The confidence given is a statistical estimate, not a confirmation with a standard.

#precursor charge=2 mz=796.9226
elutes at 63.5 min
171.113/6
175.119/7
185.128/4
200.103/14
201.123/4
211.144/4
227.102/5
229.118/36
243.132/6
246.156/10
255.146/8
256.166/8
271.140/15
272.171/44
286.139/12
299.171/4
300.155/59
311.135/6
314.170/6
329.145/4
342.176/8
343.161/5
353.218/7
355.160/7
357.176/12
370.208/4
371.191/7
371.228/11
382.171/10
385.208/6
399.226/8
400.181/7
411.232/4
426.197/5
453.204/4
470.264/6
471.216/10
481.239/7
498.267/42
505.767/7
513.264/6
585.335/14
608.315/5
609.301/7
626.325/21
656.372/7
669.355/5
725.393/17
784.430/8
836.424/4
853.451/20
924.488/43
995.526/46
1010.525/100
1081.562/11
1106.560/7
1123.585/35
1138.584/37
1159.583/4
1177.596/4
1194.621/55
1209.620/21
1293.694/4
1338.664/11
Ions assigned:
b3: 300.16
y11: 1194.62
y9: 995.53
y2: 272.17
y8: 924.49
y4: 498.27
b2: 229.12
y10: 1123.59
y5: 626.33
y7: 853.45
y6: 725.39
internal-AQA: 271.14
internal-AQ: 200.10
internal-DAVA: 357.18
internal-DAV: 286.14
a4: 371.23
y2-NH3: 255.15
b4: 399.23
internal-AQAA: 342.18
y4-NH3: 481.24
y10-NH3: 1106.56
y1: 175.12
y5-NH3: 609.30
internal-QPE: 355.16
internal-AV: 171.11
b5: 470.26
y5-H2O: 608.32
b7: 669.36
internal-PE: 227.10
y11-NH3: 1177.60
a2: 201.12
internal-AVAQ: 370.21
internal-VAQ: 299.17
y7-NH3: 836.42
y12: 1293.69
Plausible peptides:
  LDAVAQAAQVQPEPR: firm, 99%
Modified residues: none; Calculated monoisotopic mass: 1591.8318 Da; Error: -0.7 ppm; Explained intensity: 64%; Bond coverage: 12 of 14; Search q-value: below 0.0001; Protein: Mechanosensitive ion channel family protein (SPO1871, Q5LS97); Residues: 73-87; Species: Ruegeria pomeroyi; Neutral mass: 1591.831 Da; Residues whose order the peaks leave open: L1-D2, P12-E13
Likely interfering peptide: AAIEAGAPEQAPLEAR (2+, m/z 797.42): y2 246.16, b3 256.17, b4 385.21, b6 513.26, y5 585.34, y6 656.37, y7 784.43, y9 1010.53, y10 1081.56, y11 1138.58, y12 1209.62, y13 1338.66

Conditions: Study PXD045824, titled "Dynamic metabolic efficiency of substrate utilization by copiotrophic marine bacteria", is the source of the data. Species in the dataset: Alteromonas macleodii and Ruegeria pomeroyi DSS-3. The protein sample was treated with trypsin for digestion. Spectrometer: Orbitrap Fusion.